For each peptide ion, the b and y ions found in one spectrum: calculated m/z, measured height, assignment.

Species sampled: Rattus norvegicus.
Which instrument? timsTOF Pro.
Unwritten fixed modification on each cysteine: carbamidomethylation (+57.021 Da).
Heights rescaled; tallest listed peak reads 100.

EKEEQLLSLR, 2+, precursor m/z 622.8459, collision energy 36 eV
258.145 100 b2
375.235 100 y3
488.319 43 y4
516.230 41 b4
601.403 44 y5
644.289 28 b5
729.462 48 y6
858.504 70 y7
987.547 45 y8

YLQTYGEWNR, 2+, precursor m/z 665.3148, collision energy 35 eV
405.213 24 b3
475.241 54 y3
661.305 100 y5
824.369 59 y6
925.416 66 y7
1053.475 20 y8
1166.559 31 y9

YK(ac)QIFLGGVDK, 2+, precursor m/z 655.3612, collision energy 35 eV
262.140 34 y2
334.176 80 b2
361.208 18 y3
418.230 28 y4
462.235 91 b3
475.251 49 y5
575.319 36 b4
588.335 68 y6
722.387 23 b5
735.404 100 y7
835.471 22 b6
848.488 59 y8
892.493 6 b7
949.514 3 b8
976.546 99 y9
1048.583 19 b9
1146.652 5 y10
1163.609 2 b10

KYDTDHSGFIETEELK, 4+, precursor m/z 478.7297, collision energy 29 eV
260.197 100 y2
292.166 41 b2
380.667 77 b6++
389.239 32 y3
407.193 43 b3
431.232 77 y7++
452.693 26 b8++
518.282 45 y4
526.228 96 b9++
582.770 74 b10++
619.330 55 y5
623.267 33 b5
647.291 41 b11++
748.372 42 y6
760.326 46 b6
904.380 40 b8
1051.448 30 b9

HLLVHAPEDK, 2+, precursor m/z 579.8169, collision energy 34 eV
251.150 35 b2
262.140 100 y2
364.234 32 b3
463.303 28 b4
488.235 61 y4
559.272 44 y5
600.362 57 b5
671.399 59 b6
696.331 35 y6
795.400 53 y7
897.494 39 b8
908.484 67 y8
1021.568 38 y9

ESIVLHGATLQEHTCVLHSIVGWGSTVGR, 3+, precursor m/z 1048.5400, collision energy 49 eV
330.166 63 b3
429.234 79 b4
679.377 50 b6
736.399 50 b7
807.436 65 b8
819.411 100 y8
864.946 66 y16++
888.441 65 b16++
918.479 46 y9
1013.512 79 b18++
1233.121 62 y23++
1255.654 78 y12
1358.193 73 y25++

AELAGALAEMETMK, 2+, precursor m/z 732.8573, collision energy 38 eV
314.171 65 b3
379.201 10 y3
508.244 71 y4
513.267 78 b6
639.284 40 y5
697.388 38 b8
839.364 64 y7
952.448 20 y8
1080.506 24 y10
1151.543 100 y11